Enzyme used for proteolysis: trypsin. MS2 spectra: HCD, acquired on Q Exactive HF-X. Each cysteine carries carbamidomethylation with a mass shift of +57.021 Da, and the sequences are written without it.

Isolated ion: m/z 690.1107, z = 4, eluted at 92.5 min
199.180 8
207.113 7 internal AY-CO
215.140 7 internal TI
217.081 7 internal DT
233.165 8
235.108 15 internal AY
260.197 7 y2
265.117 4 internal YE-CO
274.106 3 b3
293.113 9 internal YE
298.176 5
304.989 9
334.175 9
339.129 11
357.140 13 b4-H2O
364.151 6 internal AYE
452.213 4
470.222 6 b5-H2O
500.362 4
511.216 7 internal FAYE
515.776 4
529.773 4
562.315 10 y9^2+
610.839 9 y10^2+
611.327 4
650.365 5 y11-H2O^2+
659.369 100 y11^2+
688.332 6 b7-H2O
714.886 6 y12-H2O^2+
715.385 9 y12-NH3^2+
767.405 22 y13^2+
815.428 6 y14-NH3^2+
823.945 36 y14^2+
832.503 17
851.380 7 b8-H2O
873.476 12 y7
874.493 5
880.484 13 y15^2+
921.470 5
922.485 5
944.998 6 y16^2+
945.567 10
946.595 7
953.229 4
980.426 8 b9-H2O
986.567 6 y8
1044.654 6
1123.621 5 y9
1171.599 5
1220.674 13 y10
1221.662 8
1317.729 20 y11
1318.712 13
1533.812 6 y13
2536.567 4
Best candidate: GDTTIFAYEIISEPPHLFELSHIK
Match confidence: highly likely
Modifications: none
Elemental formula: C129H193N29O38
Calculated mass: 2756.4061 Da
Intensity explained: 71%
Neutral mass: 2756.414 Da
Residues the ladder does not order: G1-T3, T4-Y8, S12-E13, F18-H22, I23-K24